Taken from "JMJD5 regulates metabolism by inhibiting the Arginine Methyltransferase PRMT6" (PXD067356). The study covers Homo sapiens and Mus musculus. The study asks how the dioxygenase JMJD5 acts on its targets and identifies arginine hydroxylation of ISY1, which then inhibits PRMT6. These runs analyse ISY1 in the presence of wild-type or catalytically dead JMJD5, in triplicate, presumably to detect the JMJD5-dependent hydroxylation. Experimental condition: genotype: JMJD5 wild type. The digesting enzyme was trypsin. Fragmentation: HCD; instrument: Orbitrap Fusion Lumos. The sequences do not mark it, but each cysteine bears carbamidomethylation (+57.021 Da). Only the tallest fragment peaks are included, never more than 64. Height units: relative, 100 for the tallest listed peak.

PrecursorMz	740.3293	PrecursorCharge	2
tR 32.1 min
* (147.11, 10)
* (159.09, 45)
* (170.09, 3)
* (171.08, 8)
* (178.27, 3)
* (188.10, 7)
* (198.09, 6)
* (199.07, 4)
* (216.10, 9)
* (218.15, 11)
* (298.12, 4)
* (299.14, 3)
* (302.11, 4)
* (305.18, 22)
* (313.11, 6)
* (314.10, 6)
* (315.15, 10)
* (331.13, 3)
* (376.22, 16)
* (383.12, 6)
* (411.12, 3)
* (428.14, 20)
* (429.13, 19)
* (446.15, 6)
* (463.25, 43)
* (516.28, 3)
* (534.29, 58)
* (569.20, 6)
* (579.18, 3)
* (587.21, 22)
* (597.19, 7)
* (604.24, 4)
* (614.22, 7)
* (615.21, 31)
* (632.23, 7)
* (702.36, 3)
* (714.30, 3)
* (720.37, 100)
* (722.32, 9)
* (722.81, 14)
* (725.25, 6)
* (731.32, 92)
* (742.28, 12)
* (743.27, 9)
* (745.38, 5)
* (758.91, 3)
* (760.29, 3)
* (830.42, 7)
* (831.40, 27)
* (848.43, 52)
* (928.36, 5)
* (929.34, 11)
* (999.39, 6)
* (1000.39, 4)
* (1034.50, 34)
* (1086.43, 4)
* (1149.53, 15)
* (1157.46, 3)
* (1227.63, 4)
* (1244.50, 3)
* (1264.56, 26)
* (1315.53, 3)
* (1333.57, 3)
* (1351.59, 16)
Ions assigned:
  720.37 y7
  731.32 p-H2O++
  534.29 y6
  848.43 y8
  159.09 W immonium
  463.25 y5
  1034.50 y9
  615.21 b5-NH3
  831.40 y8-NH3
  1264.56 y11
  305.18 y3
  428.14 b4-H2O
  429.13 b4-NH3
  376.22 y4
  1351.59 y12
  1149.53 y10
  742.28 b6-H2O
  218.15 y2
  929.34 b7-NH3
  315.15 int(WQ)
  147.11 y1
  216.10 b2
  743.27 b6-NH3
  830.42 y8-H2O
  188.10 a2
  614.22 b5-H2O
  632.23 b5
  314.10 b3-NH3
  198.09 b2-H2O
  446.15 b4
  313.11 b3-H2O
  999.39 b8-H2O
  928.36 b7-H2O
  199.07 b2-NH3
  604.24 a5
  1000.39 b8-NH3
  302.11 int(DW)
  1086.43 b9-H2O
  1244.50 b11-H2O
  1315.53 b12-H2O
  702.36 y7-H2O
  760.29 b6
  331.13 b3
  1157.46 b10-H2O
  516.28 y6-H2O
Best match: QSDDWQWASASAK
Probability: 99%
Mods: none | Formula: C64H90N18O23 | Monoisotopic mass: 1478.6426 Da | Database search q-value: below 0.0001 | Protein match: HAUS augmin-like complex subunit 7 (HAUS7, Q99871) | Location: 196-208 | Protein's organism: Homo sapiens | Measured neutral mass: 1478.644 Da